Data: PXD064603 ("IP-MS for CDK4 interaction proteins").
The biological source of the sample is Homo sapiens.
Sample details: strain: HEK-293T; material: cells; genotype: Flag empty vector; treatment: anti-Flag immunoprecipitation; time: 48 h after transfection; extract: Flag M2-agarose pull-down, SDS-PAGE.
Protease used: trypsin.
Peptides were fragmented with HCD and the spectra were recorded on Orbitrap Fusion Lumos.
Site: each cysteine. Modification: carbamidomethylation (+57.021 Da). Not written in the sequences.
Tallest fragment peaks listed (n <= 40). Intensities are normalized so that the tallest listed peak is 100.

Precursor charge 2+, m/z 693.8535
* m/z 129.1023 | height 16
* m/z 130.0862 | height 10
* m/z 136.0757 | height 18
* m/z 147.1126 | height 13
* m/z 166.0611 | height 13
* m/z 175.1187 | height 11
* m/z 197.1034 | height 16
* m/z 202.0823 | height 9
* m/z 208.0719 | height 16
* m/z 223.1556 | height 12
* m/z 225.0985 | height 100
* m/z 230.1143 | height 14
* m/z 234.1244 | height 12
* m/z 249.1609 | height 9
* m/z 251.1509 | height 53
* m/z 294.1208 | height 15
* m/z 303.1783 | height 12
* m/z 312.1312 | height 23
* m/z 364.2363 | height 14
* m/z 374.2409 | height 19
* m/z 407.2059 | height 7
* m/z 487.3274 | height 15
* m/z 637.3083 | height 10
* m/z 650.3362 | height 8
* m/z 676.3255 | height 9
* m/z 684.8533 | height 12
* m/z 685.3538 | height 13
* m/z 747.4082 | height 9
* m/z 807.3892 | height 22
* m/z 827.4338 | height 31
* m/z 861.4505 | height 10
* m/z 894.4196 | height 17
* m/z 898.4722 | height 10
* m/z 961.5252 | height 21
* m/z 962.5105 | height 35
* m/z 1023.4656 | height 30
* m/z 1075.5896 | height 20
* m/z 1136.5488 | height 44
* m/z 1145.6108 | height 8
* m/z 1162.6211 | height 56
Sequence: SHSITNMEIGGLK
Reliability: 0.99
Next best: n/a
Modifications: none | Molecular formula: C58H99N17O20S | Error: -3.5 ppm | Cleavages seen: 9 of 12 | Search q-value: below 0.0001 | Protein match: Erbin (ERBIN, Q96RT1) | Protein positions: 870-882 | Order taken from the database: M7-E8, G10-L12
Labelled peaks:
y1 +K 147.11
y4 +GGL 374.24
y5 +I 487.33
y7 +ME 747.41
y8 +N 861.45
y9 +T 962.51
y10 +I 1075.59
y11 +S 1162.62
y12(2+) +H 650.34
b2 +SH 225.10
b3 +S 312.13
y1-18 129.10
y1-17 130.09
b3-18 294.12
b4-18 407.21
a2 197.10
p-18(2+) 684.85
p-17(2+) 685.35